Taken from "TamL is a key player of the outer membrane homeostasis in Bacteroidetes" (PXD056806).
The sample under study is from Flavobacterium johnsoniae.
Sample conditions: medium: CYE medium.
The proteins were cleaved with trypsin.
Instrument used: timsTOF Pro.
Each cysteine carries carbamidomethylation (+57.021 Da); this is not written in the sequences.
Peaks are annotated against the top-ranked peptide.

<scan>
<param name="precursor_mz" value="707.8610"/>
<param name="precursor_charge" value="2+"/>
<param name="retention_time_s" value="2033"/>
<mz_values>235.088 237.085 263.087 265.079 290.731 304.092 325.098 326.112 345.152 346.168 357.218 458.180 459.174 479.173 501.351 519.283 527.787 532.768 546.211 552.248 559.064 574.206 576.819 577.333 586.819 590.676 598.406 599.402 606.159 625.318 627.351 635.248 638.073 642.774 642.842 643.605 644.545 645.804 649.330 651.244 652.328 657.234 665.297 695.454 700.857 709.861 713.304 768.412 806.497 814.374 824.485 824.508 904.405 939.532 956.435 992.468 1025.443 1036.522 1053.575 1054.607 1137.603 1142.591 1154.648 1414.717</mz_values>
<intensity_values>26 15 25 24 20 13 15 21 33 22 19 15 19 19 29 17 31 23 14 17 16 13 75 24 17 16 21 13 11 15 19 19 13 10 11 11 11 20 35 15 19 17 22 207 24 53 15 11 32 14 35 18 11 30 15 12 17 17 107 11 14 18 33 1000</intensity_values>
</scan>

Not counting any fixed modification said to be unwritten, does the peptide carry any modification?
Nope.

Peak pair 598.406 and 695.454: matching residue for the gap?
For a gap of 97.048, the match is proline (P), with residue mass 97.053.

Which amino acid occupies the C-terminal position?
Arginine, symbol R.

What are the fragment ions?
y4 at 501.351 | y5 at 598.406 | y6 at 695.454 | y7 at 824.508 | y8 at 939.532 | y9 at 1053.575 | y10(2+) at 576.819 | b2 at 263.087 | y7-18 at 806.497 | y9-17 at 1036.522 | b4-18 at 458.180 | b4-17 at 459.174 | b5-17 at 574.206 | b9-17 at 1025.443 | parent at 1414.717

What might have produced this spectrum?
MMVNDEPPKVVR, near certain, 99%

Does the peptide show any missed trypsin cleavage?
1, namely after K9.

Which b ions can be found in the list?
b2.

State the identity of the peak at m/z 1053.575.
m/z 1053.575 is identified as y9, representing the last 9 residues (NDEPPKVVR), charge 1+.

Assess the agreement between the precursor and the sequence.
Error in ppm: -2.4 (calculated m/z 707.8627).